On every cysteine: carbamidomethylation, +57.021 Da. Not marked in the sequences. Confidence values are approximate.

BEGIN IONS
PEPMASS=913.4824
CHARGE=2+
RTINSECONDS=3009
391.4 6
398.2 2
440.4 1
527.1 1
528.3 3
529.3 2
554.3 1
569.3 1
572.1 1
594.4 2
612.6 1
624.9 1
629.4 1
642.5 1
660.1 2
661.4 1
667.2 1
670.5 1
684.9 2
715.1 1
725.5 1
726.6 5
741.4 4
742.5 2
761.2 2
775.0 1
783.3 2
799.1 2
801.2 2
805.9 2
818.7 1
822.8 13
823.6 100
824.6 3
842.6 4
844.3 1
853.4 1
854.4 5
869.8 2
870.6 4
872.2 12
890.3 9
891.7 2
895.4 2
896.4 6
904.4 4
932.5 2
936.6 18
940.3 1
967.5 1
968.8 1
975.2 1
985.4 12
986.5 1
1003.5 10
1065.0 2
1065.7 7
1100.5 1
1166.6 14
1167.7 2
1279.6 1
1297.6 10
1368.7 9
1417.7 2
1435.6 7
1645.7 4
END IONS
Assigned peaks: 391.4 [y3+], 528.3 [y4+], 726.6 [y6+], 823.6 [y7+], 936.6 [y8+], 1065.7 [y9+], 1166.6 [y10+], 1297.6 [y11+], 1368.7 [y12+], 684.9 [y12++], 741.4 [y13++], 799.1 [y14++], 842.6 [y15++], 761.2 [b8+], 890.3 [b9+], 1003.5 [b10+], 1435.6 [b14+], 1645.7 [b16+], 872.2 [b9-H2O+], 985.4 [b10-H2O+], 1417.7 [b14-H2O+], 904.4 [precursor-H2O++], 824.6 [y7+ 13C], 986.5 [b10-H2O+ 13C], 1167.7 [y10+ 13C]
Assignment: AASDIAMTELPPTHPIR[Label:13C(6)]
Conf.: 99%
Mods: a heavy SILAC label on R17; Calculated mass: 1824.9499 Da; Matched intensity: 76%; Cleavages seen: 13 of 16; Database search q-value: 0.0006; Taxon: Mus musculus

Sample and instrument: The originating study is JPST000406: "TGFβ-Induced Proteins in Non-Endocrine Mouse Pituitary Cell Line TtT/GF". Taxon: Mus musculus. The study asks which proteins are induced by TGFβ in the mouse pituitary cell line TtT/GF, which has folliculostellate and pericyte-like properties. SILAC was used: vehicle-treated cells in light medium were mixed with heavy-labelled cells treated with TGFβ or with the TGFβ receptor I inhibitor SB431542, in three experiments, with fractionated samples measured twice. The sample: strain: TtT/GF; material: cultured cells; silac mix: vehicle (light) and SB431542 TGFβ receptor I inhibitor (heavy); fraction: fraction 8. Proteolytic enzyme: trypsin. Tandem mass spectra were obtained on LTQ Orbitrap. MS2 resolution: low (0.5 m/z tolerance).